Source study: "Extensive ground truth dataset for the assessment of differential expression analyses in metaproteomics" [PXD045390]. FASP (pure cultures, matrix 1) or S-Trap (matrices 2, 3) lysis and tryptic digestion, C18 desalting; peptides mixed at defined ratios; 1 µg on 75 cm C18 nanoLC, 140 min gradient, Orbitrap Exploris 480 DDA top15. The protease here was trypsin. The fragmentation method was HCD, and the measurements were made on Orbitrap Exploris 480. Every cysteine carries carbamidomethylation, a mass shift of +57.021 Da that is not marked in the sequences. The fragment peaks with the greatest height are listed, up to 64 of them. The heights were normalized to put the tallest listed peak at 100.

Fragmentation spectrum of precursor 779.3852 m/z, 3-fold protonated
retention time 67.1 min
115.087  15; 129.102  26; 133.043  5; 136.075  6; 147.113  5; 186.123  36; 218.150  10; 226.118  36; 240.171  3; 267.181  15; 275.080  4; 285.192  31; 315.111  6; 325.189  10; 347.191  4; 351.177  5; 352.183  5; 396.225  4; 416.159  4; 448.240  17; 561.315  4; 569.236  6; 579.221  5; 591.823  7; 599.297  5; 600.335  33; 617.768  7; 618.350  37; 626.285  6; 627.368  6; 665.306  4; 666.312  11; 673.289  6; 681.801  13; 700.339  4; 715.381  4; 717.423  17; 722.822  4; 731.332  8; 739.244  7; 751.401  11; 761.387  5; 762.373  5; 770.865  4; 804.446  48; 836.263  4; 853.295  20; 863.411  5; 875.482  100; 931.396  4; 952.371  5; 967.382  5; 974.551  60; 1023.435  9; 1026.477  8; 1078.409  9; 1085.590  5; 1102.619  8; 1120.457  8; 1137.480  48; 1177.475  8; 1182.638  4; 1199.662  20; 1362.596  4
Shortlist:
1) GKVPGCTYCNPQVASVGITEAK (50%)
2) GKVPGCTYCNPQVASVGLTEAK (50%)
The sequence fits with Ile and with Leu.
Annotated peaks under the best match: 129.10 = y1-H2O | 133.04 = immonium C(cam) | 136.08 = immonium Y | 147.11 = y1 | 186.12 = b2 | 218.15 = y2 | 226.12 = int(PQ) | 267.18 = b3-H2O | 275.08 = int(CN) | 285.19 = b3 | 315.11 = int(PGC) | 325.19 = int(PQV) | 347.19 = y3 | 396.23 = int(PQVA) | 416.16 = int(PGCT) | 448.24 = y4 | 561.32 = y5 | 569.24 = b10^2 | 579.22 = int(PGCTY) | 591.82 = y12-NH3^2 | 599.30 = b6 | 600.34 = y12^2 | 617.77 = b11^2 | 618.35 = y6 | 673.29 = b12-NH3^2 | 681.80 = b12^2 | 700.34 = b7 | 717.42 = y7 | 722.82 = b13-NH3^2 | 731.33 = b13^2 | 804.45 = y8 | 863.41 = b8 | 875.48 = y9 | 974.55 = y10 | 1023.44 = b9 | 1026.48 = y19^2 | 1085.59 = y11-NH3 | 1102.62 = y11 | 1120.46 = b10-NH3 | 1137.48 = b10 | 1182.64 = y12-NH3 | 1199.66 = y12 | 1362.60 = b12